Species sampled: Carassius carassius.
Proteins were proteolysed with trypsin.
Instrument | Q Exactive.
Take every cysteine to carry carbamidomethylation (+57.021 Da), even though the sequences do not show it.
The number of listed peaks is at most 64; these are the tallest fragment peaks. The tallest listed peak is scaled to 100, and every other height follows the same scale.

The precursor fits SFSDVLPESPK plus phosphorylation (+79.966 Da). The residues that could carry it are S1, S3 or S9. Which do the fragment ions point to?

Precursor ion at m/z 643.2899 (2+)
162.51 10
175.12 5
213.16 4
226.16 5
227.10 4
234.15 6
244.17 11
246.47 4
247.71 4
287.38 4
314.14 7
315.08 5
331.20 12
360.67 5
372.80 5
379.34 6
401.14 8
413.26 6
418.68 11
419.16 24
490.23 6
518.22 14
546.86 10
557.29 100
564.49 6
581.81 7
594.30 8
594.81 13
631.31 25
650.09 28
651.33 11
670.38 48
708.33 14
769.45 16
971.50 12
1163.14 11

The site that agrees with b2 at 315.08 and y9 at 971.50 is S1 and not S3. For y5 at 557.29, y6 at 670.38 and y7 at 769.45, S1 gives a match and placement on S9 gives none. The modification is assigned to S1: S[Phospho]FSDVLPESPK.

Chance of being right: 98%
Ions assigned: 226.16 is y2-H2O | 227.10 is int PE | 244.17 is y2 | 314.14 is int PES | 315.08 is b2 | 331.20 is y3 | 419.16 is b4-H3PO4 | 518.22 is b5-H3PO4 | 557.29 is y5 | 594.30 is p-H3PO4++ | 631.31 is b6-H3PO4 | 670.38 is y6 | 769.45 is y7 | 971.50 is y9